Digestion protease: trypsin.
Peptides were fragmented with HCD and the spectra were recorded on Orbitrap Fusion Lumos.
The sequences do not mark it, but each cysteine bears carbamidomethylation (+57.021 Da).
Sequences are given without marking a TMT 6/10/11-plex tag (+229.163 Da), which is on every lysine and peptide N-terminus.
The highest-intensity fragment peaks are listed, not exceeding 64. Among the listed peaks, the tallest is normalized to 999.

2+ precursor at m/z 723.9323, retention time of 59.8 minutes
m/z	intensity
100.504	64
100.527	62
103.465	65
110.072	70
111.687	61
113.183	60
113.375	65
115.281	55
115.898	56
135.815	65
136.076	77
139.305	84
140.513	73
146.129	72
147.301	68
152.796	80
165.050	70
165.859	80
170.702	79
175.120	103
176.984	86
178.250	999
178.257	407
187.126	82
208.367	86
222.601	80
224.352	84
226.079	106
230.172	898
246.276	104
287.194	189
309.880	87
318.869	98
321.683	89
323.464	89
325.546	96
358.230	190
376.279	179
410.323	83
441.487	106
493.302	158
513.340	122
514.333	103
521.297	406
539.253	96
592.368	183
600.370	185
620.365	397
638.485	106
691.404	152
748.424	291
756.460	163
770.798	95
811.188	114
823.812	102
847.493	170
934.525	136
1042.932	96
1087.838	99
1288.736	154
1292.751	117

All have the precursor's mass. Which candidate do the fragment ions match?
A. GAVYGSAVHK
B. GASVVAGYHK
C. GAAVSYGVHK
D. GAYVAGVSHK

D, peptide GAYVAGVSHK. The counts of b and y ions that match are 6 for A, 5 for B, 5 for C and 12 for D.

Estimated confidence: almost certain
Labelled peaks:
immonium H 110.072
immonium Y 136.076
cleaved tag 230.172
b1 287.194
b2 358.230
y1 376.279
a3 493.302
y2 513.340
b3 521.297
a4 592.368
y3 600.370
b4 620.365
b5 691.404
b6 748.424
y5 756.460
b7 847.493
b8 934.525